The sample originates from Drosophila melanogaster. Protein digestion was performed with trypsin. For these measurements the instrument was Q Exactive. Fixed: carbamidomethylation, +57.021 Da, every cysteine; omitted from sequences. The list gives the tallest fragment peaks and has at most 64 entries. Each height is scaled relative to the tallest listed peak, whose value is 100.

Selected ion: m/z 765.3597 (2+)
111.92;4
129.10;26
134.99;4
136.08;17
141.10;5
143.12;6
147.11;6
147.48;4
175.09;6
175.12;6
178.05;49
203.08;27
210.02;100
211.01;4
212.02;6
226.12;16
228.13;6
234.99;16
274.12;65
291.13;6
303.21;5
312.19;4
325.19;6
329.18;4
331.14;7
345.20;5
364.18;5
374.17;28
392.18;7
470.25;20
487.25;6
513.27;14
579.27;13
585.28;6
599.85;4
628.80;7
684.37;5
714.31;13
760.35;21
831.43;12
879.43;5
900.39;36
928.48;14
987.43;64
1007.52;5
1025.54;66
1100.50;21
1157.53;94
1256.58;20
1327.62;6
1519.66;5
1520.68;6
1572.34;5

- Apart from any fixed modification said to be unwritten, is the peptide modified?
  No reportable modification.

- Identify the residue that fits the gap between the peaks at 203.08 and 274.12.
  The distance between the peaks is 71.04, which fits the residue mass of alanine (A), 71.04.

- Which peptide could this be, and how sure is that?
  MAAVGLSWEDAHSR
Confidence: 0.99
Lower-ranked matches: nothing close

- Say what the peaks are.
  - 1157.53: y10
- 274.12: b3
- 987.43: y8
- 900.39: y7
- 203.08: b2
- 1100.50: y9
- 470.25: y4
- 1256.58: y11
- 714.31: y6
- 579.27: y10^2+
- 628.80: y11^2+
- 585.28: y5
- 175.12: y1
- 228.13: AVG internal
- 1327.62: y12
- 175.09: a2

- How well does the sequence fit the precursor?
  Expected m/z 765.3619; deviation -2.9 ppm.